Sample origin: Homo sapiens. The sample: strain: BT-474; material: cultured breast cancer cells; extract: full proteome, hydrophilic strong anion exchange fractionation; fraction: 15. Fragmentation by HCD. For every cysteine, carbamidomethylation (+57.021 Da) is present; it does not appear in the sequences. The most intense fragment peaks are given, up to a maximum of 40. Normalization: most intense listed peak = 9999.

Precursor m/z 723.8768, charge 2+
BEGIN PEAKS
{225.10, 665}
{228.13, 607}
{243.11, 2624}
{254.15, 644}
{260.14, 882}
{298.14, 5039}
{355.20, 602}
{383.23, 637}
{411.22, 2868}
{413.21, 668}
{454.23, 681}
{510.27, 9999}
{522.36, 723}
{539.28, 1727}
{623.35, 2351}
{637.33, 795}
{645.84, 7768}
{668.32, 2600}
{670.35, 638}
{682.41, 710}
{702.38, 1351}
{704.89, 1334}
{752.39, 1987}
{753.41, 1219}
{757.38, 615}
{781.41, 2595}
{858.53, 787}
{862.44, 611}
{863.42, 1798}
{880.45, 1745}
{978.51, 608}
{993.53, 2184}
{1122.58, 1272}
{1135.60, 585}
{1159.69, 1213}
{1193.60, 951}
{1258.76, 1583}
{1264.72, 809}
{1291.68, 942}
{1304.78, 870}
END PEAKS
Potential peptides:
1) [+43.0058]-LPAELQELPGLSH 90%
Molecular formula: C64H103N17O21
Explained intensity: 74%
Bond coverage: 11 of 12
Species: Homo sapiens
Order taken from the database: G10-L11
Identified fragments:
  225.10 y2-H2O
  243.11 y2
  254.15 b2
  298.14 int PAE
  355.20 int PGLS
  411.22 int PAEL
  413.21 y4
  454.23 b4
  510.27 y5
  539.28 int PAELQ
  623.35 y6
  637.33 y12-NH3++
  645.84 y12++
  668.32 int PAELQE
  752.39 y7
  862.44 y8-H2O
  863.42 y8-NH3
  880.45 y8
  993.53 y9
  1122.58 y10
  1193.60 y11
  1291.68 b12